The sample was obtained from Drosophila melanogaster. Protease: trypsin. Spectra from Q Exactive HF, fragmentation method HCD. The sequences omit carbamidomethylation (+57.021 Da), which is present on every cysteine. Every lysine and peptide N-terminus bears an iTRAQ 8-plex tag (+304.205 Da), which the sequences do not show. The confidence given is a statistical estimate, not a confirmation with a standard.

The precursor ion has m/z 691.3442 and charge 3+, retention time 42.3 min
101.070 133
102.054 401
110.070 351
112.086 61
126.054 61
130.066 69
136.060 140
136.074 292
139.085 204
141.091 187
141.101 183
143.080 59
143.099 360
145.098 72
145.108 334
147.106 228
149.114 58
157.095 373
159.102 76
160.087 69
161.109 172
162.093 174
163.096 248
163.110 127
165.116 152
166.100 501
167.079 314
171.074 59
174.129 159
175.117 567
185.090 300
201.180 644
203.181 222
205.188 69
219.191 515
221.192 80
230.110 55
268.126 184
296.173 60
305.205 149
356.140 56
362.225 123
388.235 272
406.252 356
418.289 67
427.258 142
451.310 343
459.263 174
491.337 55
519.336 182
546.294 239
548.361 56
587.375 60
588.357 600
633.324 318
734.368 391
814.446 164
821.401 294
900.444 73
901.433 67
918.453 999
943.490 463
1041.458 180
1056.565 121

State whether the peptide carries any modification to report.
Yes, the peptide carries phosphorylation on S3.

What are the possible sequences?
TIS(ph)PEELPSTSSAAAAR
Posterior probability: 0.99

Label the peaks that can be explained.
  102.05 E immonium
  112.09 R-NH3 immonium
  175.12 y1
  230.11 int. SAA
  356.14 int. PEE
  406.25 b1
  459.26 y5
  519.34 b2
  546.29 y6
  588.36 b3-H3PO4
  633.32 y7
  734.37 y8
  814.45 b5-H3PO4
  821.40 y9
  900.44 y10-H2O
  901.43 y10-NH3
  918.45 y10
  943.49 b6-H3PO4

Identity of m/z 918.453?
The peak at m/z 918.453 is assigned to y10, which represents the last 10 residues (PSTSSAAAAR), charge 1+.

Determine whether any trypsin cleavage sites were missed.
Zero missed sites.